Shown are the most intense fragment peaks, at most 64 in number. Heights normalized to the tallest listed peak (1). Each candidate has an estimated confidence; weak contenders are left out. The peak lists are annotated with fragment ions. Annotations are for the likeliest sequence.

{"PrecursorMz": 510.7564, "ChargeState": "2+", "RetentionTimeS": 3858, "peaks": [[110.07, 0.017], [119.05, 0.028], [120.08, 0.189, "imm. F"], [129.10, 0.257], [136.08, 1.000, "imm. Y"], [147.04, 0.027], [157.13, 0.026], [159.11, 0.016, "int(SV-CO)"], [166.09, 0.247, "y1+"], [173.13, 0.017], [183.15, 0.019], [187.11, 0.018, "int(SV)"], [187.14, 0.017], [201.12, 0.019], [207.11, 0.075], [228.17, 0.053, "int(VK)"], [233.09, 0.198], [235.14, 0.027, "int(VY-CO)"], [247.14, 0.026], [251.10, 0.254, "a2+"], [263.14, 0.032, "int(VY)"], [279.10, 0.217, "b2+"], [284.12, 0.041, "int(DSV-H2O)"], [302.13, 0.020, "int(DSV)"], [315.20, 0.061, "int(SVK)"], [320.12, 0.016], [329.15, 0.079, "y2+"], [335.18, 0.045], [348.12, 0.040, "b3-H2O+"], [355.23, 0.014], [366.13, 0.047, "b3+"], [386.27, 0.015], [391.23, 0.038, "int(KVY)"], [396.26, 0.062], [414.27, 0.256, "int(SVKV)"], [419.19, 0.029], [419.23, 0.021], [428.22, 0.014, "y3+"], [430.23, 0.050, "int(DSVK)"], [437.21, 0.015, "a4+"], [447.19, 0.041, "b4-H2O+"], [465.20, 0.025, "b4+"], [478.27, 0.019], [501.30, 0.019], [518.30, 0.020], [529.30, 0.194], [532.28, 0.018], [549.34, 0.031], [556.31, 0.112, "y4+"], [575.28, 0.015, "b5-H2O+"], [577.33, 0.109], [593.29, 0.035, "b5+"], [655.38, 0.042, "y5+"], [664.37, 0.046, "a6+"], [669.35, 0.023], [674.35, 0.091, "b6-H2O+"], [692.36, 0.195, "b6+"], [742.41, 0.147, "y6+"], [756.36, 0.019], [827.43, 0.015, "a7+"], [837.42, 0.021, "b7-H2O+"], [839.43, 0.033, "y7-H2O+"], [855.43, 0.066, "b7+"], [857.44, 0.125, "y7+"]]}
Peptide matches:
1. YDSVKVYF, probability 99%
Modifications: none | Theoretical neutral mass: 1019.4964 Da | Explained intensity: 73% | Bonds covered: 7 of 7 | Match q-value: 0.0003 | Species: Homo sapiens | Stretches of unproven order: none

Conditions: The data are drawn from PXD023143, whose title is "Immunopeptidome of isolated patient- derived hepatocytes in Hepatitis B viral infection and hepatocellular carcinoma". Taxon: Homo sapiens. Sample conditions: extract: HLA-I bound peptides (immunoprecipitation). Measurement was carried out with no protease digestion. Spectra were acquired by HCD fragmentation; the instrument was Orbitrap Fusion Lumos.